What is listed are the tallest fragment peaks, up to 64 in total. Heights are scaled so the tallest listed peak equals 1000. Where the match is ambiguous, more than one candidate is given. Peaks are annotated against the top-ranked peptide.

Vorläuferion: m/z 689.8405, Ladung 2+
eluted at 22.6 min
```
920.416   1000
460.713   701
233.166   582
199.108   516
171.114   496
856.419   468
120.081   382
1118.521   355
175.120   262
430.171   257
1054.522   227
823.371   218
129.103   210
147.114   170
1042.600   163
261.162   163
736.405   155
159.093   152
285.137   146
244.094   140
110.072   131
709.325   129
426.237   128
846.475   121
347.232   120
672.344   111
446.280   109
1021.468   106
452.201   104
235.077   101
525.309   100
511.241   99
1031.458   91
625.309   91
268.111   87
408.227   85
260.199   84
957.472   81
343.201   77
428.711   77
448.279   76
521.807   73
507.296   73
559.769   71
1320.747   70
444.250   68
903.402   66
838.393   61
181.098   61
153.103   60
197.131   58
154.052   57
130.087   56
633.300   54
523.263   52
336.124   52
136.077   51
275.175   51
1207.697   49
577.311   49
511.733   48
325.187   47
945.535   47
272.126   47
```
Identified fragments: 147.114 is y1 | 275.175 is y2 | 523.263 is y4 | 709.325 is y6 | 823.371 is y7 | 920.416 is y8 | 460.713 is y8^2 | 1021.468 is y9 | 511.241 is y9^2 | 1118.521 is y10 | 559.769 is y10^2 | 633.300 is y11^2 | 261.162 is b2 | 856.419 is b8 | 129.103 is y1-H2O | 130.087 is y1-NH3 | 903.402 is y8-NH3 | 452.201 is y8-NH3^2 | 957.472 is y9-CH4SO | 1054.522 is y10-CH4SO | 233.166 is a2 | 171.114 is PT-CO internal | 181.098 is PT-H2O internal | 199.108 is PT internal | 120.081 is immonium F
ID: IFPTPNGEM(ox)TQK [firm, 99%]
Mods: oxidation on M9 | Elemental formula: C60H95N15O20S | Calculated monoisotopic mass: 1377.6599 Da | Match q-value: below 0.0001 | Residues whose order the peaks leave open: G7-E8, M9-T10

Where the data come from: Taxon: Saccharomyces cerevisiae. Enzyme used for proteolysis: trypsin. Precursors were fragmented using HCD.